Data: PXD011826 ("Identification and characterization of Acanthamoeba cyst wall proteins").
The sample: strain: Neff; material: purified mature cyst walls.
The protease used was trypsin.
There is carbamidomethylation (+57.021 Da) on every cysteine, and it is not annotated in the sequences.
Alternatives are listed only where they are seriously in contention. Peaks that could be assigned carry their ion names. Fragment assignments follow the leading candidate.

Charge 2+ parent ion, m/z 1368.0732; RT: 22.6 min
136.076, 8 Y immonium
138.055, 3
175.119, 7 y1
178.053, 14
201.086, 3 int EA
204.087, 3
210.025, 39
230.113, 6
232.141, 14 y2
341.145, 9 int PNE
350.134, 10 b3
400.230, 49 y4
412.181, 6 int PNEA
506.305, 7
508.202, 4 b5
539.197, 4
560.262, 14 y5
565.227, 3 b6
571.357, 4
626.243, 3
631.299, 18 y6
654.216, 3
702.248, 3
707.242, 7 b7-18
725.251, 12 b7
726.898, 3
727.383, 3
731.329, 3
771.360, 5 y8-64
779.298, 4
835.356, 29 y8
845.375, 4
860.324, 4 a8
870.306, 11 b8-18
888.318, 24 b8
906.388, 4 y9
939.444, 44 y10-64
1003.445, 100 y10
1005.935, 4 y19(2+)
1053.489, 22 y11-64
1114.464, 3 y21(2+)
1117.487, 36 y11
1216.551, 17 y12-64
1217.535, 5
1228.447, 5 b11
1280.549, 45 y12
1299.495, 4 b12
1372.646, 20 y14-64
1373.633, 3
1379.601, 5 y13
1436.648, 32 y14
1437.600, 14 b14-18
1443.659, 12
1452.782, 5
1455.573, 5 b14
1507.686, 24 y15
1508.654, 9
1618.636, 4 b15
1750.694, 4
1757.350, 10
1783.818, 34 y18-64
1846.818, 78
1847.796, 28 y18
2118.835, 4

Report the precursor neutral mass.
Computed: 2734.132 Da. Method: (m/z − 1.00728) × 2.

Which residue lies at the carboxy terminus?
Arginine, R.

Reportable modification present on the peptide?
Yep: oxidation on M20.

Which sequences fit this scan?
YADASGCYPNEAGVYNPAGM[+15.9949]ACPAGR (confidence 0.99)

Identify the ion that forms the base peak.
At m/z 1003.445: y10, corresponding to the last 10 residues (PAGMACPAGR), charge 1+.

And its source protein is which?
Uncharacterized protein (ACA1_394280, L8H0E7), residues 195 to 220 (other genes whose proteins hold it: 2).

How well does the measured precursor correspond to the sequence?
m/z calculated: 1368.0678. Resulting error: +4.0 ppm.

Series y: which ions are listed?
y1, y2, y4, y5, y6, y8, y9, y10, y11, y12, y13, y14, y15, y18, y19 and y21.